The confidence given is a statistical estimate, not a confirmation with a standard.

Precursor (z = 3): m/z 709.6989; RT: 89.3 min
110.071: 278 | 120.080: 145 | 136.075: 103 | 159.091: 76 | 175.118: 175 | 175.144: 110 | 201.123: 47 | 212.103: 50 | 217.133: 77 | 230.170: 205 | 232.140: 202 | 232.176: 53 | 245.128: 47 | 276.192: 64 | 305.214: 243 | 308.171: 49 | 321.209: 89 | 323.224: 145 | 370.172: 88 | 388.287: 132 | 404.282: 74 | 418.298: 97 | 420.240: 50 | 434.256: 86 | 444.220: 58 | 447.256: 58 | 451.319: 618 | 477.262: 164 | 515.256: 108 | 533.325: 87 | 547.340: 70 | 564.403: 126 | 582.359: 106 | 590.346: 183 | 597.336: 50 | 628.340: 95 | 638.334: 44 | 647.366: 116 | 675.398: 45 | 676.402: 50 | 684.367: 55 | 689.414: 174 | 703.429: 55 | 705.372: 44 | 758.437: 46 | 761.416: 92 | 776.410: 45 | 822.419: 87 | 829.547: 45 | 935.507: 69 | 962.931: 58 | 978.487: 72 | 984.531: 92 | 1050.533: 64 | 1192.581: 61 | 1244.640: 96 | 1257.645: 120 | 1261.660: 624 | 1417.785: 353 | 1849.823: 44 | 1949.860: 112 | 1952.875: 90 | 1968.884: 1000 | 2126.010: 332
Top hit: (tmtpro)-GDLVC(cam)EVDLGHLAPDGR
Posterior probability: 98%
Next best: -
Molecular formula: C84[13C]7H148N24[15N]2O30S
Error: -0.1 ppm
Explained intensity: 25%
Bonds covered: 12 of 16
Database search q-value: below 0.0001
Source protein: Prostaglandin reductase-3 (Ptgr3, Q8BGC4)
Position in protein: 326-342
Organism: Mus musculus
Observed mass: 2126.075 Da
Order taken from the database: G1-D2, C5-E6, G10-H11, P14-D15
Peaks accounted for: [(110.071, "immonium H"), (175.118, "y1"), (232.140, "y2"), (305.214, "cleaved tag"), (308.171, "int(LGH)"), (444.220, "y4"), (477.262, "b2"), (515.256, "y5"), (590.346, "b3"), (628.340, "y6"), (689.414, "b4"), (822.419, "y8"), (935.507, "y9"), (978.487, "b6"), (1050.533, "y10"), (1192.581, "b8")]

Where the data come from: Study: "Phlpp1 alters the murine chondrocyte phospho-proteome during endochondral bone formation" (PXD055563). The biological source of the sample is Mus musculus. Experimental condition: material: chondrocytes; extract: total protein (unenriched); fraction: 06. Digestion of the proteins employed trypsin. Run on Orbitrap Fusion Lumos.